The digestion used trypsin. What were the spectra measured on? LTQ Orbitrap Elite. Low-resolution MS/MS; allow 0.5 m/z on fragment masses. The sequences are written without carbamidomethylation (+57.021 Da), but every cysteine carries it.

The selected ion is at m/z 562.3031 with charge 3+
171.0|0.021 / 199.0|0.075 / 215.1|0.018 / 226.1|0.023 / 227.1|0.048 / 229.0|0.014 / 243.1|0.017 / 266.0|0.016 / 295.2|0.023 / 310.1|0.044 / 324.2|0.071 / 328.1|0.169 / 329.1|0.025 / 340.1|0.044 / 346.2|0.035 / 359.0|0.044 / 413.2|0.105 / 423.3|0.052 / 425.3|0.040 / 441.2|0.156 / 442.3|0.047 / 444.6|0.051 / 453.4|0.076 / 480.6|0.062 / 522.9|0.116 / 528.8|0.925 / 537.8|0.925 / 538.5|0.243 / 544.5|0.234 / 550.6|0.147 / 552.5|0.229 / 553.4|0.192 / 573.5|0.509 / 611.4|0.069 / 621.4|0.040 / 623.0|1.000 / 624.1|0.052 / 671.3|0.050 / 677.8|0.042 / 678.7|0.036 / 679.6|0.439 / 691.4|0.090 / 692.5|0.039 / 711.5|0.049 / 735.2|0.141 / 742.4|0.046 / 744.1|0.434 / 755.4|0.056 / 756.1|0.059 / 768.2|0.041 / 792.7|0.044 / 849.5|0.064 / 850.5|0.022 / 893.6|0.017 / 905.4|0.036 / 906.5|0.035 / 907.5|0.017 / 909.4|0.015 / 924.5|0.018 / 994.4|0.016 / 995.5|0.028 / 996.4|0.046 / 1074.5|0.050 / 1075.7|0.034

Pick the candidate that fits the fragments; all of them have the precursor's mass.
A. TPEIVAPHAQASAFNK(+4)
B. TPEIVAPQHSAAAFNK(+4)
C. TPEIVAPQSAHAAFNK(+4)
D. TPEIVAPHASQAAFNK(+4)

Answer: C (TPEIVAPQSAHAAFNK(+4)). Matched b and y ions per candidate: 14 for A, 14 for B, 17 for C and 13 for D.

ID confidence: firm
Peaks accounted for:
623.0	y12^2
528.8	y15^3 or y10-H2O^2
537.8	y10^2
573.5	y11^2
679.6	y13^2
744.1	y14^2
328.1	b3
441.2	b4
735.2	y14-H2O^2
522.9	y15-H2O^3 or y15-NH3^3
413.2	a4
691.4	y6
199.0	b2
611.4	b6
849.5	y8
423.3	b4-H2O
1074.5	y10
442.3	b4 iso1
310.1	b3-H2O
792.7	y15^2
425.3	y8^2
692.5	y6 iso1
346.2	y6^2
1075.7	y10 iso1
850.5	y8 iso1
171.0	a2
994.4	b10